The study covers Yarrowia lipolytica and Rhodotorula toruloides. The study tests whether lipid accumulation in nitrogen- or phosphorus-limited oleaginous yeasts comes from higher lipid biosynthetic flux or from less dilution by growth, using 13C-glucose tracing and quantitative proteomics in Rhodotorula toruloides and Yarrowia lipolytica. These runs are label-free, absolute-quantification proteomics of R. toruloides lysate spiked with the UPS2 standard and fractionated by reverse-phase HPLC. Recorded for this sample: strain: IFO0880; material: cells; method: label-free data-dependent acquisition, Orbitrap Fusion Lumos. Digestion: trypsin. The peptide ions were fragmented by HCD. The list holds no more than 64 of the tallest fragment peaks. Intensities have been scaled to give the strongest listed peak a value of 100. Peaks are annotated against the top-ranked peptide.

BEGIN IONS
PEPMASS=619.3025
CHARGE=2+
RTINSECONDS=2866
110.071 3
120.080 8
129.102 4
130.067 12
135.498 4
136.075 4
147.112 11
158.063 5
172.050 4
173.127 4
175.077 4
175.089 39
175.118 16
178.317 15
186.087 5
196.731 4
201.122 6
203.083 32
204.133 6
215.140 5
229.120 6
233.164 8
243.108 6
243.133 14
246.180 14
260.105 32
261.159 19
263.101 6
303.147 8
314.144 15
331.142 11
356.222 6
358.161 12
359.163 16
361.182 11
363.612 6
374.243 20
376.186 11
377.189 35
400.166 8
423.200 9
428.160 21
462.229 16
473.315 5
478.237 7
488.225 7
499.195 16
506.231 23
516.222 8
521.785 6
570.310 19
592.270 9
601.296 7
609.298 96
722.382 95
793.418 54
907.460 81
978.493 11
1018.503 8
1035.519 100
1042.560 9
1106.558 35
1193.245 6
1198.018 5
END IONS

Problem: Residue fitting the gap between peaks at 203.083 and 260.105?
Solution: Here the gap is 57.022, a match for glycine (G) with its residue mass of 57.021.

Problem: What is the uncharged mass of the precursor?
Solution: Subtract 1.00728 from the m/z and multiply the result by 2: 1236.590 Da.

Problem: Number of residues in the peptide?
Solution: 12 residues.

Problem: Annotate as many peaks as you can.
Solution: 175.12 -> y(1) +R, 361.18 -> y(3) +GE, 462.23 -> y(4) +T, 609.30 -> y(5) +F, 722.38 -> y(6) +I, 793.42 -> y(7) +A, 907.46 -> y(8) +N, 978.49 -> y(9) +A, 1035.52 -> y(10) +G, 1106.56 -> y(11) +A, 203.08 -> b(2) +MA, 260.11 -> b(3) +G, 331.14 -> b(4) +A, 516.22 -> b(6) +NA, 592.27 -> y(5)-NH3, 428.16 -> b(5)-NH3, 499.20 -> b(6)-NH3, 175.09 -> a(2), 303.15 -> a(4), 488.23 -> a(6), 186.09 -> internal AN, 233.16 -> internal IF-CO, 243.11 -> internal GAN, 261.16 -> internal IF, 314.14 -> internal AGAN, 120.08 -> imm. F

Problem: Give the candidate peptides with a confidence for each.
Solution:
1. MAGANAIFTGER - 99%

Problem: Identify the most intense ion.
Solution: Assignment for m/z 1035.519: y(10), i.e. the last 10 residues (GANAIFTGER), charge 1+.

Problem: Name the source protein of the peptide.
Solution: biotin synthase (Rt10032_c02g0787, A0A511K8W0, Rhodotorula toruloides), residues 327 to 338; it is shared, with other genes numbering 2.